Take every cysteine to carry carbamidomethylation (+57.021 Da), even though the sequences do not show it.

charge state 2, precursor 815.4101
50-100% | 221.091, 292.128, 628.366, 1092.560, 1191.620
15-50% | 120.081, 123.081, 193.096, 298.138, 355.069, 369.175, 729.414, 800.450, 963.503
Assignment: GYAFVEYATPAEALK
Est. probability: 99%
Mods: none; Calculated monoisotopic mass: 1628.8086 Da; Protein: Uncharacterized protein (CHLRE_01g038850v5, A0A2K3E781); Measured neutral mass: 1628.806 Da; Order not fixed by the main ion series: G1-Y2, P10-K15
Peak identities:
imm. F	120.081
a2	193.096
b2	221.091
b3	292.128
int PAE	298.138
int PAEA	369.175
y6	628.366
y7	729.414
y8	800.450
y9	963.503
y10	1092.560
y11	1191.620

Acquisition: The sample analysed here came from Chlamydomonas reinhardtii. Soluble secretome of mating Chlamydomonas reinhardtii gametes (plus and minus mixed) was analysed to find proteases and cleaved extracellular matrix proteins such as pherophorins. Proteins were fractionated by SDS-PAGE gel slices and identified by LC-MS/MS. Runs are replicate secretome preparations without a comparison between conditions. The digesting enzyme was trypsin. The data come from Orbitrap Fusion.